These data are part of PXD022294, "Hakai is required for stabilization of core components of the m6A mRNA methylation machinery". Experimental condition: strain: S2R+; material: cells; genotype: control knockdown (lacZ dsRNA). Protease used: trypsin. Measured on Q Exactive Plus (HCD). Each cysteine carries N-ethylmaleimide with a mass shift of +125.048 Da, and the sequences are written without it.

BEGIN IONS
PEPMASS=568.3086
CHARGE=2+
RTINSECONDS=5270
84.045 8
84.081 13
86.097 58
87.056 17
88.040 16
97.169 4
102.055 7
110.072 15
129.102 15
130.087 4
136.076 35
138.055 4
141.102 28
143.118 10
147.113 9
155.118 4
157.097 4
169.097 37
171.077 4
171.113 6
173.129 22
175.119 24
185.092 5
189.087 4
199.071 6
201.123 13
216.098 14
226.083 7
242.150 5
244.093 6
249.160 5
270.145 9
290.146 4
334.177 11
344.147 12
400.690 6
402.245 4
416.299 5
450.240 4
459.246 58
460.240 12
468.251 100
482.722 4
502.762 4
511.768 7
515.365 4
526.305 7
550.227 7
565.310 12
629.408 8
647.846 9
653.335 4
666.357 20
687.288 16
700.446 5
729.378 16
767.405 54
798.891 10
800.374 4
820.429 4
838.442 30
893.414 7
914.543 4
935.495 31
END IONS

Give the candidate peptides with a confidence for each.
{"LSPATTYNIR": "99%"}

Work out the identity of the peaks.
468.251 [y8(2+)] | 86.097 [Imm-L/I] | 459.246 [y8-H2O(2+)] | 767.405 [y6] | 169.097 [int(PA)] | 136.076 [Imm-Y] | 935.495 [y8] | 838.442 [y7] | 141.102 [int(PA-CO)] | 175.119 [y1] | 173.129 [a2] | 666.357 [y5] | 87.056 [Imm-N] | 201.123 [b2] | 565.310 [y4] | 270.145 [int(PAT)] | 511.768 [y9(2+)] | 185.092 [int(SP)] | 157.097 [int(SP-CO)] | 402.245 [y3] | 820.429 [y7-H2O] | 502.762 [y9-H2O(2+)]

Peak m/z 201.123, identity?
The ion b2 accounts for m/z 201.123: the first 2 residues (LS), charge 1+.

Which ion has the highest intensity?
Peak m/z 468.251 -> y8(2+): the last 8 residues (PATTYNIR), charge 2+.

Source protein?
Cell adhesion molecule Dscam1 (Dscam1, Q0E9H9), residues 975 to 984 (shared; other genes: 1).

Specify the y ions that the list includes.
y1, y3, y4, y5, y6, y7, y8 and y9.